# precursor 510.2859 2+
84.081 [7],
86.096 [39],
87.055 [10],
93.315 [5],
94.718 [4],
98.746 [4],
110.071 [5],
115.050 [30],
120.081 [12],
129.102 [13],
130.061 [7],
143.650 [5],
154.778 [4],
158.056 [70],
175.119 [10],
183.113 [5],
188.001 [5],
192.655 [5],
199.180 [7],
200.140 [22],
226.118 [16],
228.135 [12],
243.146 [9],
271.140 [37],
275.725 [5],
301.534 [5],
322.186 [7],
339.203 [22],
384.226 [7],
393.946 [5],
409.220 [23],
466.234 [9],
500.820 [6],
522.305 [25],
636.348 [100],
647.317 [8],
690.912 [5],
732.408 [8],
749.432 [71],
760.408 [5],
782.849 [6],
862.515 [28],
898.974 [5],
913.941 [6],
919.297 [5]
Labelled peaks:
mz,ion
175.119,y1 +R
322.186,y2 +F
409.220,y3 +S
522.305,y4 +I
636.348,y5 +N
749.432,y6 +L
862.515,y7 +L
732.408,y6-NH3
200.140,int LN-CO
228.135,int LN
86.096,immonium L/I
87.055,immonium N
120.081,immonium F
Likeliest peptide: [Acetyl]-NLLNISFR with an M+1 precursor
Match confidence: about even, 50%
Runners-up: [Acetyl]-N[Deamidated]LLNISFR (about even, 40%)
The extra dalton could be deamidation or an isotope peak.
Observed mass: 1018.557 Da (M+1 peak)

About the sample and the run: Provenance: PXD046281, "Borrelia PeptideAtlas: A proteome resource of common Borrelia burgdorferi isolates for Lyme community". The sample under study is from Borreliella burgdorferi. Sample details: run type: fraction series; strain: B31-5A4; extract: total proteome, high pH reversed-phase fractionation; fraction: fraction 11.